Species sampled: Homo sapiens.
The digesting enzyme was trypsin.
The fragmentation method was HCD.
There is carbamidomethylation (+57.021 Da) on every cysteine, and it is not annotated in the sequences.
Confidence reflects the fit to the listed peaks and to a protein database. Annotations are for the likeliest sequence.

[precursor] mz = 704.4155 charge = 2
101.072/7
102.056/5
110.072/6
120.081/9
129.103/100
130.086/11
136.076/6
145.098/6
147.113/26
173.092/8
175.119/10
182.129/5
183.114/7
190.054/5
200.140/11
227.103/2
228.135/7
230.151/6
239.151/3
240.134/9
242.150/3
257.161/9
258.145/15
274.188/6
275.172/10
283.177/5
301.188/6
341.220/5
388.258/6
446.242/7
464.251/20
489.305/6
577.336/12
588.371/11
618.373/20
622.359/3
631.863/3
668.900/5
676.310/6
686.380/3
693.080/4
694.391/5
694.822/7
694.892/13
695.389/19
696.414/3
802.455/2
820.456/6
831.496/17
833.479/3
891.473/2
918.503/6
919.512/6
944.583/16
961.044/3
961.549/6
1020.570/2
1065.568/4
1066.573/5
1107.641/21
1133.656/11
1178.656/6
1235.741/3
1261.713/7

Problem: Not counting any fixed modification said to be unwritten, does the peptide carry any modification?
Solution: No, nothing to report.

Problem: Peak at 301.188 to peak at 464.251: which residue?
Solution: Delta = 163.063; match: tyrosine (Y) (residue mass 163.063).

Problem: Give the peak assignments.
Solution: 147.113 = y1, 275.172 = y2, 388.258 = y3, 489.305 = y4, 588.371 = y5, 831.496 = y7, 944.583 = y8, 1107.641 = y9, 1235.741 = y10, 618.373 = y10²⁺, 668.900 = y11²⁺, 173.092 = b2, 301.188 = b3, 464.251 = b4, 577.336 = b5, 820.456 = b7, 1020.570 = b9, 1133.656 = b10, 1261.713 = b11, 129.103 = y1-H2O, 130.086 = y1-NH3, 257.161 = y2-H2O, 258.145 = y2-NH3, 686.380 = y6-NH3, 283.177 = b3-H2O, 446.242 = b4-H2O, 802.455 = b7-H2O, 622.359 = b11-H2O²⁺, 145.098 = a2, 230.151 = int(TK), 242.150 = int(LQ), 101.072 = immonium Q, 136.076 = immonium Y

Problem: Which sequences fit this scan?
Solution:
  ATKYLKDVTLQK	very strong, 99%

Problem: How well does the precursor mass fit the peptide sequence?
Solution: From the calculated m/z, 704.4139, an error of +2.2 ppm follows.

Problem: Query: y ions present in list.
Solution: y1, y2, y3, y4, y5, y7, y8, y9, y10 and y11.

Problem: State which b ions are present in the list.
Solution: b2, b3, b4, b5, b7, b9, b10 and b11.